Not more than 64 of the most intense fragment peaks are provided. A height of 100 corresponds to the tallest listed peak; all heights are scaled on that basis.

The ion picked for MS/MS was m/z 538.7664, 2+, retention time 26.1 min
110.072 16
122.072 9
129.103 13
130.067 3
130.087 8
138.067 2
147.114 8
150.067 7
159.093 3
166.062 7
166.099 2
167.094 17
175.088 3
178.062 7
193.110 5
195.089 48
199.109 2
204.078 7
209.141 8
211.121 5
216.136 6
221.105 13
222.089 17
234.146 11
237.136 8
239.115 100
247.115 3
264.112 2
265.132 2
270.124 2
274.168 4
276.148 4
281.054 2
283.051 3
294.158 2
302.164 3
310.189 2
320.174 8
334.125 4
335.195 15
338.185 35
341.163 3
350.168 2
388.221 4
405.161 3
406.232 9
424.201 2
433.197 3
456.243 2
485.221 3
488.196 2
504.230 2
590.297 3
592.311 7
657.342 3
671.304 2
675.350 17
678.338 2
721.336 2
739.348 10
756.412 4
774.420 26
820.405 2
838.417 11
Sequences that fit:
1) THVM[+15.9949]WATSK, very high, 99%
Mods: oxidation on M4
Formula: C47H73N13O14S
Calculated mass: 1075.5121 Da
Precursor mass error: +5.7 ppm
Explained intensity: 66%
Protein: 1-aminocyclopropane-1-carboxylate synthase-like protein 1 (ACCS, Q96QU6)
Peak identities:
ion	m/z
b2	239.115
b3	338.185
y7-CH4SO	774.420
y6-CH4SO	675.350
imm. H	110.072
y3	335.195
y1-H2O	129.103
b2-H2O	221.105
y2	234.146
y7	838.417
y6	739.348
y4	406.232
int HV	237.136
int HV-CO	209.141
y1-NH3	130.087
y1	147.114
b3-H2O	320.174
y5	592.311
y2-H2O	216.136
a2	211.121
y4-H2O	388.221
int M[+15.9949]W	334.125
int M[+15.9949]WA	405.161
b4	485.221
int VM[+15.9949]	247.115
imm. W	159.093
y7-H2O	820.405
y6-H2O	721.336
b6-CH4SO	678.338
int VM[+15.9949]WA	504.230
b5	671.304
a3	310.189

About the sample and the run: The sample analysed here came from Homo sapiens. Proteolysis was carried out with trypsin. Note that fragmentation was by HCD.